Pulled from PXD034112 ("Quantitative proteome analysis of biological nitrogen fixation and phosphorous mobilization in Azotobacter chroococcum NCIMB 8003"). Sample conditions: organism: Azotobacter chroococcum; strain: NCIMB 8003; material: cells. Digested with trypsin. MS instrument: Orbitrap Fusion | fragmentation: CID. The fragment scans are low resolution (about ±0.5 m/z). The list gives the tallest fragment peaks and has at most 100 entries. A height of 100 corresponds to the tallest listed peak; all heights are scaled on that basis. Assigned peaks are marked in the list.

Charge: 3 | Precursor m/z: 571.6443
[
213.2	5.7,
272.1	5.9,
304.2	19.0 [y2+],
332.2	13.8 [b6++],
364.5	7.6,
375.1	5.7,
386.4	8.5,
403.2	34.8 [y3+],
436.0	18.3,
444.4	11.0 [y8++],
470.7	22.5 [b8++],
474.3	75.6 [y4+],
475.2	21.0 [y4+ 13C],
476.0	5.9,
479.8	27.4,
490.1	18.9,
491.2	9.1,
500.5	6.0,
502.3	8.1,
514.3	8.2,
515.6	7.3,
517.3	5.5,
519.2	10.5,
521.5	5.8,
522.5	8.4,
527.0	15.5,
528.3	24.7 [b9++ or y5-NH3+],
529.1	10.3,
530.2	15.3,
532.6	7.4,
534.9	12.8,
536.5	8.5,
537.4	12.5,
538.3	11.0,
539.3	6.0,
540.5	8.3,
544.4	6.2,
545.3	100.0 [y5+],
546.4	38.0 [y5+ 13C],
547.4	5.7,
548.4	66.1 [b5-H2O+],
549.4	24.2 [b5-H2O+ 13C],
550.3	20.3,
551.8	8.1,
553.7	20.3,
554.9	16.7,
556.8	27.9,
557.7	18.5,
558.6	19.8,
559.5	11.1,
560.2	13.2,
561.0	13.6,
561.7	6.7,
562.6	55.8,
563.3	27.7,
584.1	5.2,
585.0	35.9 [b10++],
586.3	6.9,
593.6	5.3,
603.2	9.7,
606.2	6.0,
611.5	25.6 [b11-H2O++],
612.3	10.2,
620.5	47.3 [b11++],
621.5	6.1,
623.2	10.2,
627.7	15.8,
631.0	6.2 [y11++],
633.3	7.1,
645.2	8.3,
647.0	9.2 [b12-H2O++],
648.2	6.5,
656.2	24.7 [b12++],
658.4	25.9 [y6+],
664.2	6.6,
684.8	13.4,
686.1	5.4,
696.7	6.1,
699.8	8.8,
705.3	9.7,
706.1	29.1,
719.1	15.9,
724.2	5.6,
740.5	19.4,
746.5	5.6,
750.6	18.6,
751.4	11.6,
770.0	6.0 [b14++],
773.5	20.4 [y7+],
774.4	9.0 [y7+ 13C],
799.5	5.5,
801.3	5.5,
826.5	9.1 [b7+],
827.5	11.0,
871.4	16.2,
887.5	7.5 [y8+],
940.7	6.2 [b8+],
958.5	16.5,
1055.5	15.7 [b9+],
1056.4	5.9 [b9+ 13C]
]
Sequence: HTLTLPYNDLAAVER
Conf.: secure
Could also be: none
Modifications: none; Elemental formula: C76H121N21O24; Precursor error: +12.7 ppm; Intensity explained: 45%; Bonds covered: 10 of 14; Neutral mass: 1711.911 Da